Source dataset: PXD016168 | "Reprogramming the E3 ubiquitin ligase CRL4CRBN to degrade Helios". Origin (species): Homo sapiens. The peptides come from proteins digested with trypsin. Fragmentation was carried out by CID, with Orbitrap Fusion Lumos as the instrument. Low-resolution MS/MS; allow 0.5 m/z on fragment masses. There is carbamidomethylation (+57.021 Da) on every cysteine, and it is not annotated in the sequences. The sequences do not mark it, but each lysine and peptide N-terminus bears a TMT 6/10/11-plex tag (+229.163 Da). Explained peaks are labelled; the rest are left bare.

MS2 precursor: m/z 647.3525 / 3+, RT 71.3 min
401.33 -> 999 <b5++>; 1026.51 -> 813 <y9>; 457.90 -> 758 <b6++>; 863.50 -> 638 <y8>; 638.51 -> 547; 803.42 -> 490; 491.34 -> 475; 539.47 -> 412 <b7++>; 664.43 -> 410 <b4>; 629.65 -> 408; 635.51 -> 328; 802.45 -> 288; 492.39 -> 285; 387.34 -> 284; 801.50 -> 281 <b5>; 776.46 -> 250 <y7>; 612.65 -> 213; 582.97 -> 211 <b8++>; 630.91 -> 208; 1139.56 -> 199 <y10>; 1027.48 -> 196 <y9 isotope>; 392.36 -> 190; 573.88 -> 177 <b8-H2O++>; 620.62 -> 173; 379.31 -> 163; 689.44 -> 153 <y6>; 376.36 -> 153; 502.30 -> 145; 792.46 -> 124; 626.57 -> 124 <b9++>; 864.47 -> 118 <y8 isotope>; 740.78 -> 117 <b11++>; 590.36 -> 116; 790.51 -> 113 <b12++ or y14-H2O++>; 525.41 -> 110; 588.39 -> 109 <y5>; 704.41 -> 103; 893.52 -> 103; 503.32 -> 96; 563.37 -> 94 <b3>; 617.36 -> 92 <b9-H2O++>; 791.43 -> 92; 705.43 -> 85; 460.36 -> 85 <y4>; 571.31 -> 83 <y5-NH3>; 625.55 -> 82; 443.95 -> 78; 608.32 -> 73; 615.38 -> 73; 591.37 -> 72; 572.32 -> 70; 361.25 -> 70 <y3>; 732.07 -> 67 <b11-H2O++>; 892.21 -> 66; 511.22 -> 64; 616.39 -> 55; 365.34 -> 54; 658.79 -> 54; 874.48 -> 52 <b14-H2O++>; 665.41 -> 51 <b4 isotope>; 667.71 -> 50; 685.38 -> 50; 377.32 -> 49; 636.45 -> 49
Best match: LGYTHLYSSTQVSVR
Estimated probability: 99%
PTMs: only the fixed ones
Molecular formula: C84[13C]4H139N22[15N]O26
Calculated monoisotopic mass: 1939.0366 Da
Bonds covered: 10 of 14
Taxon: Homo sapiens
Order taken from the database: L1-Y3, S13-R15